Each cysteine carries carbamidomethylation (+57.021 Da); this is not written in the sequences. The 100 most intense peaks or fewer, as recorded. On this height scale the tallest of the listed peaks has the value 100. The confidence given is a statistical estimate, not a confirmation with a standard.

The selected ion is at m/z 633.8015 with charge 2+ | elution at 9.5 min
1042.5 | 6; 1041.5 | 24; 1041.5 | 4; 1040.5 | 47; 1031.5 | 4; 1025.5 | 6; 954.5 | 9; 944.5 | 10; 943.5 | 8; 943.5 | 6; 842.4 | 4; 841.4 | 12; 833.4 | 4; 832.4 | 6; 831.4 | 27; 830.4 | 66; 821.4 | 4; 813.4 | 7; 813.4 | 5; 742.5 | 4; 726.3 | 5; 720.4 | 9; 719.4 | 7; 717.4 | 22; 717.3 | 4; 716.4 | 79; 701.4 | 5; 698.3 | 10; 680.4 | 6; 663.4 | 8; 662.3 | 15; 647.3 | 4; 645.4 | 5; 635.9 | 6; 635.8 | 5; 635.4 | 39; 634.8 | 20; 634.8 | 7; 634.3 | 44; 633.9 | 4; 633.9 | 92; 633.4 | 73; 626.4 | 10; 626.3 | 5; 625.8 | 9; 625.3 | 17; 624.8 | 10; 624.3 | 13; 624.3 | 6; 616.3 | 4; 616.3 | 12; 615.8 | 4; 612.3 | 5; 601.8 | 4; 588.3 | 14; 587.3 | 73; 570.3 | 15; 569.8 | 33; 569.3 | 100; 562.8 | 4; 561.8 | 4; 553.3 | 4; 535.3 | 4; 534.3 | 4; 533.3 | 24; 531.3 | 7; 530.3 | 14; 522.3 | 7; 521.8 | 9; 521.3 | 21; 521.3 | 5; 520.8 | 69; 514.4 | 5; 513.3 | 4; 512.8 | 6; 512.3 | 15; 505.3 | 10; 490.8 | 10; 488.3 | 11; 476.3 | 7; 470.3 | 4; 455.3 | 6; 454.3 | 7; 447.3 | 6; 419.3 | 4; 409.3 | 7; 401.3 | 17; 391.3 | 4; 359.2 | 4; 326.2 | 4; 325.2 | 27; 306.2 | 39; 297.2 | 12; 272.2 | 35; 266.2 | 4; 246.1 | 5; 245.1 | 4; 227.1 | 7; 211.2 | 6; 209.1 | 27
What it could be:
1. EPPLNEGEEPR | near certain, 99%
Modified residues: none
Chemical formula: C53H83N15O21
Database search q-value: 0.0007
Protein: 1,3-beta-glucan synthase component GSC2 (GSC2, P40989)
Measured neutral mass: 1265.588 Da
Peak assignments:
mz,ion
569.3,y10^2
716.4,y6
587.3,y5
520.8,y9^2
830.4,y7
1040.5,y9
306.2,b3-H2O
272.2,y2
831.4,y7 M+1
209.1,b2-H2O
533.3,b5-H2O
401.3,y3
662.3,b6-H2O
512.3,y4-H2O
530.3,y4
588.3,y5 M+1
624.8,precursor-H2O^2
698.3,y6-H2O
720.4,b7-NH3
943.5,y8
409.3,a4
719.4,b7-H2O
227.1,b2
813.4,y7-NH3
680.4,b6
717.3,y6 M+1
1041.5,y9 M+1
419.3,b4-H2O

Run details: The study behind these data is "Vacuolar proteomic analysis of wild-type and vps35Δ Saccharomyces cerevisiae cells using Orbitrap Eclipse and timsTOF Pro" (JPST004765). Sampled organism(s): Saccharomyces cerevisiae. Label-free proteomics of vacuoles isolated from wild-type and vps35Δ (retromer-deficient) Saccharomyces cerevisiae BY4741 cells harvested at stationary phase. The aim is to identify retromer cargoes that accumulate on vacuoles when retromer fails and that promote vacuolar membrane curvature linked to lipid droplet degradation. Sample details: strain: BY4741; material: isolated vacuoles; genotype: vps35 deletion; time: stationary phase. Cleaved with trypsin. The fragment scans are low resolution (about ±0.5 m/z).